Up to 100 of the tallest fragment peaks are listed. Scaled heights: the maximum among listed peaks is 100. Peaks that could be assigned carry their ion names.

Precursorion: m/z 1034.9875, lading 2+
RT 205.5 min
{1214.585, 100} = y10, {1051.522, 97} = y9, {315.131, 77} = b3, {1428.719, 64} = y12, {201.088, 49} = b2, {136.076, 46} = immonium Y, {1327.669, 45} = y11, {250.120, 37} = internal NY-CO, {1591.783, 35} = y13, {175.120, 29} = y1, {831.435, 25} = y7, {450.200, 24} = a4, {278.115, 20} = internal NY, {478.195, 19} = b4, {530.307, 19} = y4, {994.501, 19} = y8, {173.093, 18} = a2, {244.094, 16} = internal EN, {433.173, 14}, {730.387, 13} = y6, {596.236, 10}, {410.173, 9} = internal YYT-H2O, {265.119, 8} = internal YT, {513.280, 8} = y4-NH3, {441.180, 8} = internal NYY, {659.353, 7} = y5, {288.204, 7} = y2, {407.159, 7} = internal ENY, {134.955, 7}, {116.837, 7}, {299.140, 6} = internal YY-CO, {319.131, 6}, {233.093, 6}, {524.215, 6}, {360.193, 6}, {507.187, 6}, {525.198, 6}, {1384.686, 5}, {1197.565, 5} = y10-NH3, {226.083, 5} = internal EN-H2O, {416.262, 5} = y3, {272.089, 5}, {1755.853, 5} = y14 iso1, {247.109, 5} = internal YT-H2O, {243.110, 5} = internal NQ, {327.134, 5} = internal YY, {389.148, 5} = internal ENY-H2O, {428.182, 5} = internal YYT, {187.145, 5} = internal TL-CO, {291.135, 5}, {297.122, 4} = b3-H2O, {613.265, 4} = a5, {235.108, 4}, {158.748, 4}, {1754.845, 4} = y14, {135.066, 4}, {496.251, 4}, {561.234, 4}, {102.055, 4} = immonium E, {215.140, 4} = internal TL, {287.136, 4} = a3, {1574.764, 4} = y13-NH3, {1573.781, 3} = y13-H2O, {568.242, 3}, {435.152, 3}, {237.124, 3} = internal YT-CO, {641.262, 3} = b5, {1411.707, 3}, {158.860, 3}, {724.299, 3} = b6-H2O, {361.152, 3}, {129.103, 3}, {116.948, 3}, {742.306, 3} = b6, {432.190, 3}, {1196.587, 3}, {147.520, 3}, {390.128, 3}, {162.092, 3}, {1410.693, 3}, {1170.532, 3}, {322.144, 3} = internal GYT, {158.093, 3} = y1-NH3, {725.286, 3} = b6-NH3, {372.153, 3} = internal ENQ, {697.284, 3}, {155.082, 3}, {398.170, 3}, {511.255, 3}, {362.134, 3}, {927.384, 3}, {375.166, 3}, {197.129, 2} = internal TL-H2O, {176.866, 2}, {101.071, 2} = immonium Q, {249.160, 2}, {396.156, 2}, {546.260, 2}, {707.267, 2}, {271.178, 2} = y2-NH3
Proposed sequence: AENYYTLYGYTAENQIR (prob. 99%)
Molecular formula: C93H133N23O31
Cleavages seen: 15 of 16
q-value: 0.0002
Order taken from the database: A1-E2

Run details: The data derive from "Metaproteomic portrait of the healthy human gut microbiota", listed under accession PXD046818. Conditions of this sample: organism: human gut metagenome; material: feces; clinical group: healthy. The digestion used trypsin. MS instrument: orbitrap | fragmentation: HCD.